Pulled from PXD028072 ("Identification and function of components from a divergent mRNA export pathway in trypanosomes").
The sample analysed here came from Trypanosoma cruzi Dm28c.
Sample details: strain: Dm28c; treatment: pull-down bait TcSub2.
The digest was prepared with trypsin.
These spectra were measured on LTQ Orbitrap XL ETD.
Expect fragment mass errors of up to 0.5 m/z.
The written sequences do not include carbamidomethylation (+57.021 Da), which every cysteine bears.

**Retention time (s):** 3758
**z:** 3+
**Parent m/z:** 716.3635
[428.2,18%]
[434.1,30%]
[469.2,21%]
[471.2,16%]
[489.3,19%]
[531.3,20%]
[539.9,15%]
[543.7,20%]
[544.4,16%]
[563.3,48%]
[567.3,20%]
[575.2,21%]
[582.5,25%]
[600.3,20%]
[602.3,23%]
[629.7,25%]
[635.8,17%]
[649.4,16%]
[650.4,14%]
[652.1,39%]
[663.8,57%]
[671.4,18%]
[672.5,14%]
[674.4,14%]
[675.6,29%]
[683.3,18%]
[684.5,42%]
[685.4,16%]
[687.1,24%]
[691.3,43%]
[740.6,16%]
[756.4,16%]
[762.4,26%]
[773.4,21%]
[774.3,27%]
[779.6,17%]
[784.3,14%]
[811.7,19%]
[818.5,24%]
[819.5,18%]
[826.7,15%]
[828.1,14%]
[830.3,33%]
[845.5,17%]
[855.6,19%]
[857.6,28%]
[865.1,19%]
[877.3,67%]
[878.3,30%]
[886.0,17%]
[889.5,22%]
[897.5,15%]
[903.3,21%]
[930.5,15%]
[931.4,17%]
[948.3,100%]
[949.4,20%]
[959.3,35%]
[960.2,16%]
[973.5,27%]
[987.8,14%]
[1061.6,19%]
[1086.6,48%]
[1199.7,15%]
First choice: ASTTQLTAAQLIADAQEMQR (99%)
Formula: C88H151N27O33S | Monoisotopic mass: 2146.0688 Da | Matched intensity: 51% | Cleavages seen: 12 of 19 | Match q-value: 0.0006 | Source protein: Pre-mRNA-splicing factor Syf1-like N-terminal HAT-repeats domain-containing protein (TCDM_02917, V5B545) | Residues: 29-48 | Taxon: Trypanosoma cruzi | Neutral mass: 2146.069 Da | Order not fixed by the main ion series: A1-Q5, T7-A8, M18-R20
Peak labels:
948.3 → y8
877.3 → y7
1086.6 → b11
563.3 → y4
691.3 → y5
684.5 → b14-H2O(2+)
652.1 → y11(2+)
830.3 → y15(2+)
434.1 → y3
878.3 → y7 M+1
857.6 → b17(2+)
774.3 → b8
973.5 → b10
762.4 → y6
602.3 → b6
773.4 → y14(2+)
531.3 → y9(2+)
600.3 → b12(2+)
949.4 → y8 M+1
489.3 → b5
845.5 → b9
635.8 → b13(2+)
931.4 → y8-NH3
471.2 → b5-H2O
1199.7 → b12